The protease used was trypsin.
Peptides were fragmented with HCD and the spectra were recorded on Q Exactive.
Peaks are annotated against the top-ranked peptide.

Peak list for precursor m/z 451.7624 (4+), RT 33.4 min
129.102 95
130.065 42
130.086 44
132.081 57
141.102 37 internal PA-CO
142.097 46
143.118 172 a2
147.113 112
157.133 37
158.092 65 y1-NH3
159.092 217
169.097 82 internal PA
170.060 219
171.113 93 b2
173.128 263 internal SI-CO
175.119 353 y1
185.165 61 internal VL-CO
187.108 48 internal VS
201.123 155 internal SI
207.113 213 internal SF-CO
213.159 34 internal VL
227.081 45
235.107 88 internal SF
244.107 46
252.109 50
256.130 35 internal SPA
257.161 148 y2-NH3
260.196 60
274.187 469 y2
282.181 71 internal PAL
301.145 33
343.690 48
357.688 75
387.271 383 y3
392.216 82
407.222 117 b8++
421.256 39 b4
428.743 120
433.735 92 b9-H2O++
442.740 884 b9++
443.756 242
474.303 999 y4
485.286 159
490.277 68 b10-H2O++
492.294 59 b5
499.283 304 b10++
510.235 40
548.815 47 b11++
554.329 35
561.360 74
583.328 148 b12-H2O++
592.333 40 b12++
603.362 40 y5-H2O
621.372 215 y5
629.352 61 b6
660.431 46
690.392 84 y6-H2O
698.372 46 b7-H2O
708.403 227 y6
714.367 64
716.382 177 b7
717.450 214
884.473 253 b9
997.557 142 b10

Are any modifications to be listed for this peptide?
No modifications to list.

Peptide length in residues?
Peptide length = 17 residues.

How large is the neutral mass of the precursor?
The value is 1803.020 Da, the product of (m/z − 1.00728) and 4.

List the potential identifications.
AVLHAHSPALVSFSIVR (prob. 99%)

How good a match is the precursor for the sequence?
Error +2.7 ppm vs. calculated m/z 451.7612.

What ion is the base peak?
Peak m/z 474.303 -> y4: the last 4 residues (SIVR), charge 1+.

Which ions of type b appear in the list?
b2, b4, b5, b6, b7, b8, b9, b10, b11 and b12.